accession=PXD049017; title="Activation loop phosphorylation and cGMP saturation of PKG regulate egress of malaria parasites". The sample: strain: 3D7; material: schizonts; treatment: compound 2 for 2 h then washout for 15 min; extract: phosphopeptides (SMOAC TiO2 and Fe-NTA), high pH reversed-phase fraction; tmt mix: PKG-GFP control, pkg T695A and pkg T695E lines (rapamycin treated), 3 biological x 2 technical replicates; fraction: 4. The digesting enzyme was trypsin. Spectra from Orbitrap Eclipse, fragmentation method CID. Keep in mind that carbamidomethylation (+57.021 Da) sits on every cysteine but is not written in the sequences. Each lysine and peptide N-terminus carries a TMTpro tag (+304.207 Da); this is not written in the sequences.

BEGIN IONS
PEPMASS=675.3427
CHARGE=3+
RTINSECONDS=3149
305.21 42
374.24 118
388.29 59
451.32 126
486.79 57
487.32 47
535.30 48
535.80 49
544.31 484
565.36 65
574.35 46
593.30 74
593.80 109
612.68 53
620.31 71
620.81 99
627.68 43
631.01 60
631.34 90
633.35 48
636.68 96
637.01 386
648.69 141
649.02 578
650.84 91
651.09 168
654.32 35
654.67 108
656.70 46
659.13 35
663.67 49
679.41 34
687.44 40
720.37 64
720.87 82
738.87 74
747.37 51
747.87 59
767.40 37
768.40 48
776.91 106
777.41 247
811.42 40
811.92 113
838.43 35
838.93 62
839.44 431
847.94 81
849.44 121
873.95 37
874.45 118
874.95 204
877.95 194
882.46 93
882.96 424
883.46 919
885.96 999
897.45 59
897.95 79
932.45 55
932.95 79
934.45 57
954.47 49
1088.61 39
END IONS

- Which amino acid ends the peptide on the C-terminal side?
  K, lysine.

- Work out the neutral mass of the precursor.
  It is 2023.006 Da, since (m/z − 1.00728) × 3 gives that value.

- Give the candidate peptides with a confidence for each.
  {"S[Phospho]LSIREDCNNK": "confident, 99%"}

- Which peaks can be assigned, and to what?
  whole tag 305.21, y1 451.32, b6-H3PO4²⁺ 486.79, b2-H3PO4 487.32, b7-H3PO4²⁺ 544.31, y2 565.36, b3-H3PO4 574.35, b7²⁺ 593.30, y7²⁺ 620.31, y7²⁺ isotope 620.81, b3-H2O 654.32, y3 679.41, b4-H3PO4 687.44, y9²⁺ 720.37, y9²⁺ isotope 720.87, b4-H2O 767.40, y10²⁺ 776.91, y4 839.44, y5 954.47

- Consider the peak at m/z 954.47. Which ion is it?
  The signal at m/z 954.47 corresponds to y5, namely the last 5 residues (DCNNK), charge 1+.

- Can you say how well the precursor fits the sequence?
  Theory gives m/z 675.3424; the error is then +0.4 ppm.

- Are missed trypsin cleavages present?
  Yes, 1: after R5.

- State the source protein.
  non-specific serine/threonine protein kinase (PF3D7_0424500, Q8IFM1), residues 163 to 173.